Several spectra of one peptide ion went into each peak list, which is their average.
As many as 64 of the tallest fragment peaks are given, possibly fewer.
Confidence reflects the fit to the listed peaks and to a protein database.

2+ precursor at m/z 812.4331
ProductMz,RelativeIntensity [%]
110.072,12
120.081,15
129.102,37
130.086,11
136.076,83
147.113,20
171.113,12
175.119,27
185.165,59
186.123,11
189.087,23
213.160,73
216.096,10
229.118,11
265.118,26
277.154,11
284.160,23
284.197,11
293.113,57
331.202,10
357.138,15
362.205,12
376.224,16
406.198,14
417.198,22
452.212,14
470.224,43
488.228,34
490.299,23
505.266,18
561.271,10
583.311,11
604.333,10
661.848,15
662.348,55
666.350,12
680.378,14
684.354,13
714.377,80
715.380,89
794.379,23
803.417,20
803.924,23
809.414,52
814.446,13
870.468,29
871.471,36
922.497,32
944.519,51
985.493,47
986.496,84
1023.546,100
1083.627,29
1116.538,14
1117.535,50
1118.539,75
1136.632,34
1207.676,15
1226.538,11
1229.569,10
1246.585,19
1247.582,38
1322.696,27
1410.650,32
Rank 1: STIDAITLFGDKNTK (99%)
Mods: none; Share of listed intensity explained: 36%; Backbone bonds with an ion: 11 of 14
Peaks accounted for:
y1	147.113
y3	362.205
y4	490.299
y6	662.348
y7	809.414
y8	922.497
y9	1023.546
y10	1136.632
y11	1207.676
y11(2+)	604.333
y12	1322.696
y12(2+)	661.848
b2	189.087
b4	417.198
b5	488.228
y1-H2O	129.102
y1-NH3	130.086
b3-H2O	284.160
b5-H2O	470.224
b6-H2O	583.311
b7-H2O	684.354
b9-H2O	944.519
prec-NH3(2+)	803.924
Imm-F	120.081

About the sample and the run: Taxonomy: Escherichia coli. The fragmentation method was HCD.